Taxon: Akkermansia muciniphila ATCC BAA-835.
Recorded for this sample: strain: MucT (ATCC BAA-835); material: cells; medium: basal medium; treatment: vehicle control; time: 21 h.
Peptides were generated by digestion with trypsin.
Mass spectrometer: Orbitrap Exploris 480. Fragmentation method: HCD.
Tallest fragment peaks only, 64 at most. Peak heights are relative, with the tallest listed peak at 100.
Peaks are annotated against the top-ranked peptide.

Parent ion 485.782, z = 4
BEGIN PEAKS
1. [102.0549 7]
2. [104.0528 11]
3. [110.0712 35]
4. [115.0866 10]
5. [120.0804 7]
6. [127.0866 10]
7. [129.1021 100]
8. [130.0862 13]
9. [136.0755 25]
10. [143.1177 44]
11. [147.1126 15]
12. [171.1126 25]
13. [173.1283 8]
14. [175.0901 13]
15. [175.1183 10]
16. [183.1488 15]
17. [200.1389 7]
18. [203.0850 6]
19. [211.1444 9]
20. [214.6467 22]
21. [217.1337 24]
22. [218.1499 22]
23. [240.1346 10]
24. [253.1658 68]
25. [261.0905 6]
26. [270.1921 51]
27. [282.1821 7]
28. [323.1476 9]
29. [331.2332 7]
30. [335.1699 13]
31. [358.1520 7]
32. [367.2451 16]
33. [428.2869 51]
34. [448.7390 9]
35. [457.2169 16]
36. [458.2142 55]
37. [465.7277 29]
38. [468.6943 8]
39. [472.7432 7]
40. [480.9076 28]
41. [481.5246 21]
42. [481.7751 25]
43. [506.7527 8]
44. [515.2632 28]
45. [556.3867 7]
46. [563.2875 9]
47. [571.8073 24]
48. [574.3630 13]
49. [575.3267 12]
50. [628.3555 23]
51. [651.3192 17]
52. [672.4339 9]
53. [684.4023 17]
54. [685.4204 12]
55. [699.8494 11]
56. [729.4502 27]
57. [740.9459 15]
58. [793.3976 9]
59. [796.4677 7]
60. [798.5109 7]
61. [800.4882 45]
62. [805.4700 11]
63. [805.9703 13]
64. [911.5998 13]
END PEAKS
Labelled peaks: 102.0549: immonium E, 104.0528: immonium M, 110.0712: immonium H, 129.1021: y1-H2O, 130.0862: y1-NH3, 136.0755: immonium Y, 147.1126: y1, 200.1389: b2, 214.6467: y4++, 218.1499: y2, 282.1821: internal PIA, 331.2332: y3, 358.1520: internal GYH, 428.2869: y4, 457.2169: b8-NH3++, 465.7277: b8++, 481.5246: precursor-NH3++++, 481.7751: precursor-NH3++++ iso1, 506.7527: b9-NH3++, 515.2632: b9++, 556.3867: y5, 563.2875: b10-NH3++, 571.8073: b10++, 574.3630: y10++, 628.3555: b11++, 684.4023: y12++, 685.4204: y6, 740.9459: y13++, 793.3976: b7, 796.4677: y14-H2O++, 798.5109: y7, 805.4700: y14++, 805.9703: y14++ iso1, 911.5998: y8
Best hit: KAMELGYHVLLEKPIAK
Probability: 99%
Modifications: none; Elemental formula: C90H150N22O23S; Calculated mass: 1939.0965 Da; Share of listed intensity explained: 52%; Bonds covered: 14 of 16; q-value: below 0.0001